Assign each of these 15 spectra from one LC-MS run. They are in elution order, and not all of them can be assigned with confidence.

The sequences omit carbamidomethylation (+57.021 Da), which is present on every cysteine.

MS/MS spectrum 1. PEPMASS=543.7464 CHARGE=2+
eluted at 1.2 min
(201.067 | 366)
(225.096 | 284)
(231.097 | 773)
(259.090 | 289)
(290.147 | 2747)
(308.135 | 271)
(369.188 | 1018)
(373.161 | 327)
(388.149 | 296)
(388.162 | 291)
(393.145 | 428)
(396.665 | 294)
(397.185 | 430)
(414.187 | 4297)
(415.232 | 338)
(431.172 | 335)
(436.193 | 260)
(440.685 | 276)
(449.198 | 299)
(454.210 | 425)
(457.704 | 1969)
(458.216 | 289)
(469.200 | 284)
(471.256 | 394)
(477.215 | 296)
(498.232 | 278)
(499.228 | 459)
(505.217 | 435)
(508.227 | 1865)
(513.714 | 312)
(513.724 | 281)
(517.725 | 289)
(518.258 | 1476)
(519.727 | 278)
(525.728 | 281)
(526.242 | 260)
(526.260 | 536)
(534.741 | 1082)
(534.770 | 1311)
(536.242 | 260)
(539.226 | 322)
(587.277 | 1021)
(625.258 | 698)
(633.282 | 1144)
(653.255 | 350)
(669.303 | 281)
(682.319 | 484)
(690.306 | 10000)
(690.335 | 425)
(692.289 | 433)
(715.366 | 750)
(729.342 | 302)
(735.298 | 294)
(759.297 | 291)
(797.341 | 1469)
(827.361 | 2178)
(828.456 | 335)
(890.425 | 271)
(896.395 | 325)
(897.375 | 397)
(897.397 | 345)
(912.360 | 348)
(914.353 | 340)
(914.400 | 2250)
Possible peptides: {"ATSHGDLDDR": 0.99}
Backbone bonds with an ion: 9 of 9; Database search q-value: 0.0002
Annotated peaks: 690.31 is y6; 414.19 is y7++; 290.15 is y2; 914.40 is y8; 827.36 is y7; 457.70 is y8++; 508.23 is y9++; 518.26 is y4; 797.34 is b8; 633.28 is y5; 534.74 is precursor-H2O++; 369.19 is a4; 682.32 is b7; 499.23 is y9-H2O++; 397.19 is b4; 454.21 is b5; 897.38 is y8-NH3; 912.36 is b9; 897.40 is y8-H2O iso1; 896.40 is y8-H2O; 388.15 is y3-NH3; 436.19 is b5-H2O

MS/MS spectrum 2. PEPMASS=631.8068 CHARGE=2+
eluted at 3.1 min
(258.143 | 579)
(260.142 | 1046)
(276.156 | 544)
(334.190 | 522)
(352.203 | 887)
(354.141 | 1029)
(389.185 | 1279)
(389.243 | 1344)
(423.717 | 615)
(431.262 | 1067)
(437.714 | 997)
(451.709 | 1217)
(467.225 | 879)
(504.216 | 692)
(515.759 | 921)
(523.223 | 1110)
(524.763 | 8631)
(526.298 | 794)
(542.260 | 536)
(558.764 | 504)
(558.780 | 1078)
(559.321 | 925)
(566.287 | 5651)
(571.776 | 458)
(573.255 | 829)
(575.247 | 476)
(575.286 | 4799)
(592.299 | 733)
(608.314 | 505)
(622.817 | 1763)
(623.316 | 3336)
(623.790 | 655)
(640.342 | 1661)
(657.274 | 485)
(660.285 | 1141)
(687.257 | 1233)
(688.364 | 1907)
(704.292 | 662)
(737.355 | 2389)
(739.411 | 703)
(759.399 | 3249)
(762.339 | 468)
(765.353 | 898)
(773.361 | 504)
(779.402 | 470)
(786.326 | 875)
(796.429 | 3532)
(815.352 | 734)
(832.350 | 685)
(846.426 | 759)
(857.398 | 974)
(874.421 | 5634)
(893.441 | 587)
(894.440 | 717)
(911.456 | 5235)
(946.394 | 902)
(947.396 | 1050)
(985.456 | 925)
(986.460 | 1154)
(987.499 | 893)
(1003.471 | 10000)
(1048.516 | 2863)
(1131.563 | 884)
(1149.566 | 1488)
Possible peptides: {"MKQ(deam)DAEQNVAK": 0.99}
Backbone bonds with an ion: 8 of 10; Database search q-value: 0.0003
Annotated peaks: 1003.47 is y9; 566.29 is y10++; 874.42 is y8; 759.40 is y7; 688.36 is y6; 389.19 is b3; 687.26 is b6-NH3; 431.26 is y4; 947.40 is b8 iso1; 260.14 is b2; 437.71 is y8++; 857.40 is y8-NH3; 559.32 is y5; 985.46 is y9-H2O; 946.39 is b8; 1131.56 is y10; 504.22 is b4; 832.35 is b7; 704.29 is b6; 258.14 is internal KQ(deam); 575.25 is b5

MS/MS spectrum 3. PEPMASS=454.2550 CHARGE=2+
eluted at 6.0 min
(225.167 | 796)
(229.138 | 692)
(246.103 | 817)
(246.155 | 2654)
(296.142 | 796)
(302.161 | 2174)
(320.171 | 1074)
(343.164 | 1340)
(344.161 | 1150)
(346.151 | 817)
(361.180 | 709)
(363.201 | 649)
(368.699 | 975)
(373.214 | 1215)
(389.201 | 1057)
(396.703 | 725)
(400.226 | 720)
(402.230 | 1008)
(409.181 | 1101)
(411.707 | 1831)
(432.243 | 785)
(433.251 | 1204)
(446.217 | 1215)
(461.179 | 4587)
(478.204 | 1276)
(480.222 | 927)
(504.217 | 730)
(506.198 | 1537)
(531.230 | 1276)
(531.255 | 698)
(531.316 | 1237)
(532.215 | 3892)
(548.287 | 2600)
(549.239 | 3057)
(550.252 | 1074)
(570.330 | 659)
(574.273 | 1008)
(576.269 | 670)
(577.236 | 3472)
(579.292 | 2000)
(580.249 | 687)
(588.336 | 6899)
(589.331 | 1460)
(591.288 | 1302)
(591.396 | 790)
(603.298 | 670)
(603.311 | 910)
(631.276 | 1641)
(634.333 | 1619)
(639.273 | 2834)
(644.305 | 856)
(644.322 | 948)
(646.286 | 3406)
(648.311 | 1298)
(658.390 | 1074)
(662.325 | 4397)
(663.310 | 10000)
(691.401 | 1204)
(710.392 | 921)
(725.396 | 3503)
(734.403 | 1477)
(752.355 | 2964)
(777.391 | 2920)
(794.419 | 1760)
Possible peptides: {"IS(-h2o)HGVDAVK": 0.90}
Backbone bonds with an ion: 7 of 8; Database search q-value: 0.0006; From protein: Uncharacterized protein (EDS130_LOCUS9832, A0A814W8G8)
Annotated peaks: 588.34 is y6; 662.33 is b7; 725.40 is y7; 777.39 is y8-NH3; 302.16 is b3-H2O; 794.42 is y8; 634.33 is a7; 343.16 is internal GVDA; 591.29 is b6; 531.32 is y5; 409.18 is internal HGVD; 320.17 is b3; 389.20 is y8-NH3++; 644.32 is b7-H2O; 432.24 is y4; 570.33 is y6-H2O; 363.20 is y7++

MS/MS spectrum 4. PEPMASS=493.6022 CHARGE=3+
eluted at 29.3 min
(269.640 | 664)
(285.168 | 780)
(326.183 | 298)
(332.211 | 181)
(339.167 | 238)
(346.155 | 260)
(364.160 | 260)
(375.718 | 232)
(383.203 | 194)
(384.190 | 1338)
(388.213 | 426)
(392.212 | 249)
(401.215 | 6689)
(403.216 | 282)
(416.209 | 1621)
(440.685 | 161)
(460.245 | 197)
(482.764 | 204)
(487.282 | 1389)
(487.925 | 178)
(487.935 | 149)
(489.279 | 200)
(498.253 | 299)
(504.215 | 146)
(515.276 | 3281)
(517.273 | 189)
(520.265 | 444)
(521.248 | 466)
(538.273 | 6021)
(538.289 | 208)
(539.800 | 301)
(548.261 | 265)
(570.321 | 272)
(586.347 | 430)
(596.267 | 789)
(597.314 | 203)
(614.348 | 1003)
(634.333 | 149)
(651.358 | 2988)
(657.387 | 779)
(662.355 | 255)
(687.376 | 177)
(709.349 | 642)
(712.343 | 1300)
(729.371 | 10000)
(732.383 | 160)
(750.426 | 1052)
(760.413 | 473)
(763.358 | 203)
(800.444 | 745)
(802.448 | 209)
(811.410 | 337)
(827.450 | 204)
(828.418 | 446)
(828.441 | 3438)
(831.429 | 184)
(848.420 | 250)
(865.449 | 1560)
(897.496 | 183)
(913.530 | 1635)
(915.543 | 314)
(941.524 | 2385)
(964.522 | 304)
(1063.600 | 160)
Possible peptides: no reliable match

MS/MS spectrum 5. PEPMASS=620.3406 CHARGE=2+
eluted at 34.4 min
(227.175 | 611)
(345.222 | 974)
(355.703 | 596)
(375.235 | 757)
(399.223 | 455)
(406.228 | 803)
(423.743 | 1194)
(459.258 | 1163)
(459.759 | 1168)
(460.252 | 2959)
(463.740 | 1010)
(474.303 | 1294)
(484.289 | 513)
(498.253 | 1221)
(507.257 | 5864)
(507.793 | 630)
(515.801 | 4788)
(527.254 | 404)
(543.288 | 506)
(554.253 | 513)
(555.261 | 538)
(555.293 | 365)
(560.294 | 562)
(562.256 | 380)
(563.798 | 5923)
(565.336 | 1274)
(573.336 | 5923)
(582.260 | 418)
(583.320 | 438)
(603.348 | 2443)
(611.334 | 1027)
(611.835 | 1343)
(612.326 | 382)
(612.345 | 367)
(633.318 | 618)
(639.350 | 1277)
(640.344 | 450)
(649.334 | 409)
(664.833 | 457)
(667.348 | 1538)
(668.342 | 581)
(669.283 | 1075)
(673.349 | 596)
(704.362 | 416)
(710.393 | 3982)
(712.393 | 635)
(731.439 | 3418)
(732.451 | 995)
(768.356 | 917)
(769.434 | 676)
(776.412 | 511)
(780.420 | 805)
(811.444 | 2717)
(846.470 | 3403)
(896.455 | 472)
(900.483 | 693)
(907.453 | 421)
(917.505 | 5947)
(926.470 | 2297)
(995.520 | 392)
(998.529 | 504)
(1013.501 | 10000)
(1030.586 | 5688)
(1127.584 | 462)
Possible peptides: unknown

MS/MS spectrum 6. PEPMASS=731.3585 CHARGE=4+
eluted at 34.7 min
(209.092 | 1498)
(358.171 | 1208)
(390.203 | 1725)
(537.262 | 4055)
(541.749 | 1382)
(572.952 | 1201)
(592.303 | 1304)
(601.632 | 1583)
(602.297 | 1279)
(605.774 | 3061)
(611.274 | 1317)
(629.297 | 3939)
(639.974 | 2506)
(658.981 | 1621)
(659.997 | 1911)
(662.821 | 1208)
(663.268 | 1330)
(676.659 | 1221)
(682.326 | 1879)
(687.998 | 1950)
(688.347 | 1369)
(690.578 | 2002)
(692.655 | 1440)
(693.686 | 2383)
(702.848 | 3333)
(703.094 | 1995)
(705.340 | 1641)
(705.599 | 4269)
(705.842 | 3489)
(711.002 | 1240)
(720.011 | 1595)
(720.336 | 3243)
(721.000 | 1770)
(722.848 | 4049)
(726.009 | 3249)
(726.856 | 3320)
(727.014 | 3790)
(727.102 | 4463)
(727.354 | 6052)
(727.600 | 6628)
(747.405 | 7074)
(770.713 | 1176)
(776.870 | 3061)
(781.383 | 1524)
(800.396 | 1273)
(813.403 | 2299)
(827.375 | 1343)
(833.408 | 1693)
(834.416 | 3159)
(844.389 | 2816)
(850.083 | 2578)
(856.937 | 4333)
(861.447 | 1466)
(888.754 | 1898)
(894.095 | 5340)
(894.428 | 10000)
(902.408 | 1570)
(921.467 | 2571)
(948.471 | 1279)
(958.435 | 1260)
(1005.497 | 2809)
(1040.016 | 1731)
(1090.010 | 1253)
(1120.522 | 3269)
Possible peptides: {"NKDRQSEVSQLTQIHDGSNPIFNEK + a potassium ion in place of a proton (+37.956 Da) (site open)": 0.90}
Annotated peaks: 894.43 is y23+++ iso1; 747.41 is y6; 727.60 is precursor-NH3++++ iso2; 727.35 is precursor-NH3++++ iso1; 894.10 is y23+++; 727.10 is precursor-NH3++++; 856.94 is y15++; 537.26 is y4; 629.30 is y11++; 726.86 is precursor-H2O++++; 1120.52 is y10; 726.01 is b19+++; 605.77 is b10++; 776.87 is b13++; 1005.50 is y9; 639.97 is b16+++; 390.20 is y3; 833.41 is b14++; 658.98 is b17+++; 601.63 is b15+++; 861.45 is y7; 948.47 is y8; 800.40 is y14++; 358.17 is b3

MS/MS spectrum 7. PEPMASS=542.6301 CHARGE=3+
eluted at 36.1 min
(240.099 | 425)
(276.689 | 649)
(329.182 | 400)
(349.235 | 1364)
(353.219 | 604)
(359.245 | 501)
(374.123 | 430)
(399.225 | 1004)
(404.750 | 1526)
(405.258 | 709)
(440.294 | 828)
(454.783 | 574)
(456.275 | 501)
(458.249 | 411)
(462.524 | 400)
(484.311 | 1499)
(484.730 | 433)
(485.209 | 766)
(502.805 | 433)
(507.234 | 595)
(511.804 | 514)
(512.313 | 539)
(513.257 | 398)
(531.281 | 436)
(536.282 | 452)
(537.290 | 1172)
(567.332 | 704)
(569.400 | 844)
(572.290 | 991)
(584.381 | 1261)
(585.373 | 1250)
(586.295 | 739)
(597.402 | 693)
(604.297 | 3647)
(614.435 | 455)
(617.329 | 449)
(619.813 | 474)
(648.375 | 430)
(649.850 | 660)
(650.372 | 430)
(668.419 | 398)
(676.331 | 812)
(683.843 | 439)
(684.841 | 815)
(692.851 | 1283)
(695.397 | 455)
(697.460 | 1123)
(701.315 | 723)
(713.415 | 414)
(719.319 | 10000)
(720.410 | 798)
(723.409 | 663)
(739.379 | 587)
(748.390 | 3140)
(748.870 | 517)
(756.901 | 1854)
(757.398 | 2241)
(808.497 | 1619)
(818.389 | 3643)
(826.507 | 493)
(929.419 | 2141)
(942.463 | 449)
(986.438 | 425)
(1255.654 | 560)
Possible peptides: {"IKELLT(-h2o)QVDEEQAK": 0.90}
Backbone bonds with an ion: 8 of 13; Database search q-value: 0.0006
Annotated peaks: 719.32 is y6; 604.30 is y5; 818.39 is y7; 748.39 is y13-NH3++; 757.40 is y13++ iso1; 929.42 is y8-NH3; 756.90 is y13++; 808.50 is b7; 404.75 is b7++; 484.31 is b4; 692.85 is y12++; 569.40 is a5; 701.32 is y6-H2O; 597.40 is b5; 353.22 is b3-H2O; 1255.65 is y11; 511.80 is b9++; 619.81 is y11-NH3++; 683.84 is y12-H2O++; 329.18 is y3-NH3

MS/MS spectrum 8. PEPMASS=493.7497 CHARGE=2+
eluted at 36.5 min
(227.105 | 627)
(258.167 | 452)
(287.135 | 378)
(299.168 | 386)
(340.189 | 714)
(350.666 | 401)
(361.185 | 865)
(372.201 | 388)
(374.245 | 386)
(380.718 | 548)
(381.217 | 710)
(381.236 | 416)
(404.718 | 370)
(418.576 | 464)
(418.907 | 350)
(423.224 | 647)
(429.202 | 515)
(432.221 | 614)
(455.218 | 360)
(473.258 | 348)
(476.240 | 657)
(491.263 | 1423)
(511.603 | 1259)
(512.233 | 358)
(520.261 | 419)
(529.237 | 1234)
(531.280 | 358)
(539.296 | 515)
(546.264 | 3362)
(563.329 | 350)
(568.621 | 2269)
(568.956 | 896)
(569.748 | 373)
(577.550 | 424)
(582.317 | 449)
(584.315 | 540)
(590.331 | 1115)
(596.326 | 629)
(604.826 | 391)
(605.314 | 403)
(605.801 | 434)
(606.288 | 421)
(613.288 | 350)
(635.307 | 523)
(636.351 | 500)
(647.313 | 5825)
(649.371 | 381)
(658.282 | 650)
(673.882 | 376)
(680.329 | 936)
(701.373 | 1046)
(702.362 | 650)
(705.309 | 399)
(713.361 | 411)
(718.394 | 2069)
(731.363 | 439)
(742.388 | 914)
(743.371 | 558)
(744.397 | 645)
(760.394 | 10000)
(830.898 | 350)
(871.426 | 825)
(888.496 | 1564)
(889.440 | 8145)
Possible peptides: {"PELTNAEGR": 0.99}
Backbone bonds with an ion: 6 of 8; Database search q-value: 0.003
Annotated peaks: 760.39 is y7; 889.44 is y8; 647.31 is y6; 546.26 is y5; 529.24 is y5-NH3; 742.39 is y7-H2O; 361.19 is y3; 871.43 is y8-H2O; 340.19 is b3; 423.22 is b4-H2O; 227.11 is b2; 432.22 is y4; 743.37 is y7-NH3; 287.14 is internal TNA

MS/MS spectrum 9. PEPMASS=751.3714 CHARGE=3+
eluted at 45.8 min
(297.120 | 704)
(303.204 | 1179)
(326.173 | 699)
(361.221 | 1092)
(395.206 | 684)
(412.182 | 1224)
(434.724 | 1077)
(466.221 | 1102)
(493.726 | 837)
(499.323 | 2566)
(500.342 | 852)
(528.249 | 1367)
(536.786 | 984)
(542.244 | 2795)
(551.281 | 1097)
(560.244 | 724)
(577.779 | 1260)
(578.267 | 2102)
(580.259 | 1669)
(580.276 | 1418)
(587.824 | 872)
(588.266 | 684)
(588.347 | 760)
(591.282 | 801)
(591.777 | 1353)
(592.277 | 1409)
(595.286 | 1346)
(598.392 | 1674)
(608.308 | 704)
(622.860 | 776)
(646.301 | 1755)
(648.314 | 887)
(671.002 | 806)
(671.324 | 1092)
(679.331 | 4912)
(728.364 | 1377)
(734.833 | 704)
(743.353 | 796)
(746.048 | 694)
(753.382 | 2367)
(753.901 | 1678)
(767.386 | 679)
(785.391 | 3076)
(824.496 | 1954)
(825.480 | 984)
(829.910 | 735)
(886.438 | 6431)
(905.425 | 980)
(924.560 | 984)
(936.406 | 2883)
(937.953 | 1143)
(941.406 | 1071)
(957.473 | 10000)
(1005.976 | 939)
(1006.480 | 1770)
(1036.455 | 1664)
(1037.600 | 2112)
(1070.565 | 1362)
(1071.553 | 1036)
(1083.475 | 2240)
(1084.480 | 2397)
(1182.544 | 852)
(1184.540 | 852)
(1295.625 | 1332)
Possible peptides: {"LQHDTPEDFVIATGETHSVR": 0.99}
Backbone bonds with an ion: 10 of 19; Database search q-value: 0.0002
Annotated peaks: 957.47 is y9; 886.44 is y8; 785.39 is y7; 936.41 is b8; 542.24 is b9++; 1084.48 is b9 iso1; 1083.48 is b9; 578.27 is b5-NH3; 1006.48 is y18++ iso1; 592.28 is b10++ iso1; 728.36 is y6; 1070.57 is y10; 591.78 is b10++; 595.29 is b5; 1295.63 is b11; 361.22 is y3; 434.72 is y8-H2O++; 1005.98 is y18++; 648.31 is b11++; 1182.54 is b10; 588.27 is internal PEDFV; 767.39 is y7-H2O

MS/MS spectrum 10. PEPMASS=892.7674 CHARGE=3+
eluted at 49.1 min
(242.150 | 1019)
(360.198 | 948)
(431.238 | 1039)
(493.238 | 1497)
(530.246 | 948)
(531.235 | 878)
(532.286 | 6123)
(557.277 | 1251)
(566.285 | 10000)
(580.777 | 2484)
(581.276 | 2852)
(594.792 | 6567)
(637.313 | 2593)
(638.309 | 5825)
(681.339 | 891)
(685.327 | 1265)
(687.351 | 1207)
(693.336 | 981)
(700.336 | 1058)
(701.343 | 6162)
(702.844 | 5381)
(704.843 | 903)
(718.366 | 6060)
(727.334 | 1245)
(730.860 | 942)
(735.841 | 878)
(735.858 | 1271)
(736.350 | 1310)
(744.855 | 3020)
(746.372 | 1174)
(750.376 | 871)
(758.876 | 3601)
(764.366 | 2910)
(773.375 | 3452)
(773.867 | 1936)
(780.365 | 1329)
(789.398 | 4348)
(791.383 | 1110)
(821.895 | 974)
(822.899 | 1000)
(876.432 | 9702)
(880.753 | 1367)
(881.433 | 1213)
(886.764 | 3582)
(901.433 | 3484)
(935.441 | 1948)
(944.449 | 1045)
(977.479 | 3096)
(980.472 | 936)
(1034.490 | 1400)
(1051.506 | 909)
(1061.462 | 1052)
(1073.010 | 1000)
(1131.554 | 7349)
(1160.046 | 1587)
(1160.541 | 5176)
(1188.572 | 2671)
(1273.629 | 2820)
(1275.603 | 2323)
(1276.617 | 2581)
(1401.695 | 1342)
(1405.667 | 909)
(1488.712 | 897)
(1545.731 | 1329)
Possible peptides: unassigned

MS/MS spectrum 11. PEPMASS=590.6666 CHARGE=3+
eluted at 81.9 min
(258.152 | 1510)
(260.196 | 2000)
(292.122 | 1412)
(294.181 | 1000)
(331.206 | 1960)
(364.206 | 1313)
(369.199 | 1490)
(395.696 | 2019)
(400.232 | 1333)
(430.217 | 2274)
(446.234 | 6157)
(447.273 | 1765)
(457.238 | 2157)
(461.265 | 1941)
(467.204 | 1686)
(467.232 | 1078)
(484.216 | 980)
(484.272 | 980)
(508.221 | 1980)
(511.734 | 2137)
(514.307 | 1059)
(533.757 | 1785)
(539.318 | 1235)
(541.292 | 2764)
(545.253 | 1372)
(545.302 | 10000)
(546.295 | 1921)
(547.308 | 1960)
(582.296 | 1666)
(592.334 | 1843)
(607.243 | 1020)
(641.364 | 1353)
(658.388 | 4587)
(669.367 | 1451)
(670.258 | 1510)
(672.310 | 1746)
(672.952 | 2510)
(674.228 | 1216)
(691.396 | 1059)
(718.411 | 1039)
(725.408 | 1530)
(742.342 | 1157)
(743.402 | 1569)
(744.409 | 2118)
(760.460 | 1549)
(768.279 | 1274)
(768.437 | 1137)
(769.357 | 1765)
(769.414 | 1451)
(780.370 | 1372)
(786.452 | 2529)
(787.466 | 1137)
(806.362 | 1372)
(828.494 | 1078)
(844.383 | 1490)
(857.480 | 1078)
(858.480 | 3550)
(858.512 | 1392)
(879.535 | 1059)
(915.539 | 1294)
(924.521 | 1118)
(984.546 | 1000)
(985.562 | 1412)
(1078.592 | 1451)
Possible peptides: {"KIDIWSIGAQLVN(deam)GVR": 0.90}
Backbone bonds with an ion: 7 of 15; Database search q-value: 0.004
Annotated peaks: 545.30 is y5; 446.23 is y4; 658.39 is y6; 786.45 is y7; 331.21 is y3; 743.40 is b6; 725.41 is b6-H2O; 769.41 is y7-NH3; 641.36 is y6-NH3; 857.48 is y8; 514.31 is y10++; 984.55 is b9; 484.27 is b9-NH3++

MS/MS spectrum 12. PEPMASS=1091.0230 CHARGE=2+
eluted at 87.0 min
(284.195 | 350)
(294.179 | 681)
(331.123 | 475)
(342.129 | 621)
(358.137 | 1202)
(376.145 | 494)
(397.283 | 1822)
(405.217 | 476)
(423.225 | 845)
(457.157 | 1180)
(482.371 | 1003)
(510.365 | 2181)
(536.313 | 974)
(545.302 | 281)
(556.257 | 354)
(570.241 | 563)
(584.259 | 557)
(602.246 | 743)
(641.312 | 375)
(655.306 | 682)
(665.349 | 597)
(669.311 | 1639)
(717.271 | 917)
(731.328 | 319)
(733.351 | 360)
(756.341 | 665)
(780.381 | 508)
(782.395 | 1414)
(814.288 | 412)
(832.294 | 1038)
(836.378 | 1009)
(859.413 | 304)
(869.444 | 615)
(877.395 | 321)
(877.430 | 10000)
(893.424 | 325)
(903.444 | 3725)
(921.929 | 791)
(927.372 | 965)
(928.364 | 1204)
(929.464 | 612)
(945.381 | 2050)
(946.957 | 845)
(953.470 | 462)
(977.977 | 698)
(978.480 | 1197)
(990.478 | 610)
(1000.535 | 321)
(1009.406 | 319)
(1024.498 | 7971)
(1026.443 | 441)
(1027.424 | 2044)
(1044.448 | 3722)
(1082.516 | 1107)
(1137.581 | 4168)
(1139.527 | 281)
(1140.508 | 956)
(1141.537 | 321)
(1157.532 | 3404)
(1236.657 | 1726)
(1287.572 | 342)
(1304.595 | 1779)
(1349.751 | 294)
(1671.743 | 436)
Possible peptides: {"AS(fo)NTAEDDLVIFPDEIEFK": 0.45, "ASNT(fo)AEDDLVIFPDEIEFK": 0.40, "something unlisted": 0.15}
Annotated peaks (best match): 877.43 is y7; 1024.50 is y8; 1137.58 is y9; 1044.45 is b10; 1157.53 is b11; 945.38 is b9; 1027.42 is b10-NH3; 1304.60 is b12; 1236.66 is y10; 928.36 is b9-NH3; 1082.52 is precursor-NH3++; 832.29 is b8; 536.31 is y4; 927.37 is b9-H2O; 1140.51 is b11-NH3; 717.27 is b7; 423.23 is y3; 602.25 is b6; 294.18 is y2; 342.13 is internal PDE; 665.35 is y5; 584.26 is internal PDEIE; 780.38 is y6; 405.22 is y3-H2O; 331.12 is internal S(fo)NT; 1026.44 is b10-H2O; 814.29 is b8-H2O; 1287.57 is b12-NH3; 731.33 is internal PDEIEF; 859.41 is y7-H2O; 1349.75 is y11; 1139.53 is b11-H2O

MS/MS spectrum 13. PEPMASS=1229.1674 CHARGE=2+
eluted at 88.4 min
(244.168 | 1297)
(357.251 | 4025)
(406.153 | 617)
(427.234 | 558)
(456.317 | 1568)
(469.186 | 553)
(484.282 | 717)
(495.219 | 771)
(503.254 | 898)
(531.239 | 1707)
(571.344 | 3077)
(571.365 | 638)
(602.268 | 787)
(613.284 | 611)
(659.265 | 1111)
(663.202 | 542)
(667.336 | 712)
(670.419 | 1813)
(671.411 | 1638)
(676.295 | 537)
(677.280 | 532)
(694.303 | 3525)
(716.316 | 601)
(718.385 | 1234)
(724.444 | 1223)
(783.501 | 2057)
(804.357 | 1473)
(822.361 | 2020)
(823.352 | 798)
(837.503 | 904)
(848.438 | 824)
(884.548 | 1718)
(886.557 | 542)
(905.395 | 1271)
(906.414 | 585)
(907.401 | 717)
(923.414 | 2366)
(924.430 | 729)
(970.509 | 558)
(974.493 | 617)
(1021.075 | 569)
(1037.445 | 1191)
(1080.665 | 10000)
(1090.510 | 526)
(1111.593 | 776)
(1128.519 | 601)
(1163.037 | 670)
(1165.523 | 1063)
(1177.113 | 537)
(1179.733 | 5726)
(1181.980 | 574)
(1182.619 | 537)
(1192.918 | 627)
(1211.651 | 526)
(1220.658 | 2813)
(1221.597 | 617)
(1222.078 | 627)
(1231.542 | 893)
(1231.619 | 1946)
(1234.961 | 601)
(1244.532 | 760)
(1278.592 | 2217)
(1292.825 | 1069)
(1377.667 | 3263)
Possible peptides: unassigned

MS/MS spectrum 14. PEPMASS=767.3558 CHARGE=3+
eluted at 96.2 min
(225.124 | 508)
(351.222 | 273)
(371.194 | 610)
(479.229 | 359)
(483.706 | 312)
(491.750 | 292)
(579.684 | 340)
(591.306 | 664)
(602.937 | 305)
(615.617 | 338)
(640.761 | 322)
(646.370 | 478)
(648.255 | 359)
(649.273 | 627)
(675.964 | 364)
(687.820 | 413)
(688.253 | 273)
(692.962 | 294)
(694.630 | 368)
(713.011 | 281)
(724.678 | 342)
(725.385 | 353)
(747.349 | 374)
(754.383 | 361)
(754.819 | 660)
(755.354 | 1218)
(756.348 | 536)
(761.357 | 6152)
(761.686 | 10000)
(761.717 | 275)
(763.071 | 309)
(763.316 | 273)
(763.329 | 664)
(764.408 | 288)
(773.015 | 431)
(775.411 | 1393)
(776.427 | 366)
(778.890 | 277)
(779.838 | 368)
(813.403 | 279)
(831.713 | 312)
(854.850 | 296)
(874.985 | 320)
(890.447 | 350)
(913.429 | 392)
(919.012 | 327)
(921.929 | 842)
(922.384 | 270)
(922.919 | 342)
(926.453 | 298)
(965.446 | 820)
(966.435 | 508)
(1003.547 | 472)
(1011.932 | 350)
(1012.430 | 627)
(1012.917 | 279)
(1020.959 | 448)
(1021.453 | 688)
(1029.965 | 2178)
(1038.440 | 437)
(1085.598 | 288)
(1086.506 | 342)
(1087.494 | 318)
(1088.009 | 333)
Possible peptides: {"QLESTIAAMQADLDEAVSELK, carrying a calcium ion in place of two protons (+37.947 Da) at an undetermined site": 0.40, "something unlisted": 0.60}
Annotated peaks: 761.69 is precursor-NH3+++; 761.36 is precursor-H2O+++; 1029.97 is y19++; 775.41 is y7; 921.93 is y17++; 965.45 is y18++; 1021.45 is y19-NH3++; 371.19 is b3; 225.12 is b2-NH3; 646.37 is y6; 1020.96 is y19-H2O++; 725.39 is b7-H2O; 890.45 is y8; 724.68 is y20+++; 1086.51 is y20++

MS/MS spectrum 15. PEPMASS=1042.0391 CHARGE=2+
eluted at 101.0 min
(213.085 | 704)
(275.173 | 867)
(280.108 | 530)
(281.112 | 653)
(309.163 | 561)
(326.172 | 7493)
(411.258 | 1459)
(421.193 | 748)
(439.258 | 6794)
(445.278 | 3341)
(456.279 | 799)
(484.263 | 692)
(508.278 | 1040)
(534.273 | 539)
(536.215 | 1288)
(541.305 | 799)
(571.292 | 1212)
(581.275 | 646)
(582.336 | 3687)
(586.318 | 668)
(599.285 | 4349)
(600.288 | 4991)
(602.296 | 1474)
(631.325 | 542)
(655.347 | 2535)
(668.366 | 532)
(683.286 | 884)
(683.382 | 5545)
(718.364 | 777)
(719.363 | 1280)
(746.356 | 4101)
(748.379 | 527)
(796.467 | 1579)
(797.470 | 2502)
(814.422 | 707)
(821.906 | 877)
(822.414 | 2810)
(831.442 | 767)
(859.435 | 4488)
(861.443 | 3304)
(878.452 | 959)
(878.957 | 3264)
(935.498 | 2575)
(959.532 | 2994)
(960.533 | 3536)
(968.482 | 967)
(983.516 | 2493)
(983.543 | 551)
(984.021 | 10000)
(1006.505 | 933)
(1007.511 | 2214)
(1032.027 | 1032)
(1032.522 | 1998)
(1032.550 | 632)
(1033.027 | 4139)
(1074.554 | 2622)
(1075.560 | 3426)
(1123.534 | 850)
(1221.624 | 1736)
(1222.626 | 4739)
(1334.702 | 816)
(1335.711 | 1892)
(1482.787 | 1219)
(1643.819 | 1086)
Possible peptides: {"DPLLCFLFDYITHGLEK with an M+2 precursor": 0.90}
Backbone bonds with an ion: 10 of 16; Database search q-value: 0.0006
Annotated peaks: 984.02 is y16++ iso1; 326.17 is b3; 439.26 is b4; 600.29 is b5 iso1; 1222.63 is y10; 859.44 is b7; 599.29 is b5; 1033.03 is precursor-NH3++ iso1; 746.36 is b6; 960.53 is y8; 1075.56 is y9; 878.96 is y14++ iso1; 822.41 is y13++ iso1; 797.47 is y7; 983.52 is y16++; 1007.51 is b8 iso1; 1032.52 is precursor-NH3++; 1335.71 is y11; 719.36 is a6 iso1; 1482.79 is y12; 571.29 is a5; 1032.03 is precursor-H2O++; 878.45 is y14++; 1006.51 is b8; 821.91 is y13++; 718.36 is a6; 421.19 is internal LCF; 213.09 is b2; 484.26 is internal PLLC; 581.28 is b5-H2O; 668.37 is y11++

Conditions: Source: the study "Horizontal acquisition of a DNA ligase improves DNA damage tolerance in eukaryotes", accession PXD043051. Derived from Adineta vaga. Recorded for this sample: material: whole animal soluble protein extract. Digestion protease: trypsin. Measurements were performed with timsTOF Pro as the instrument.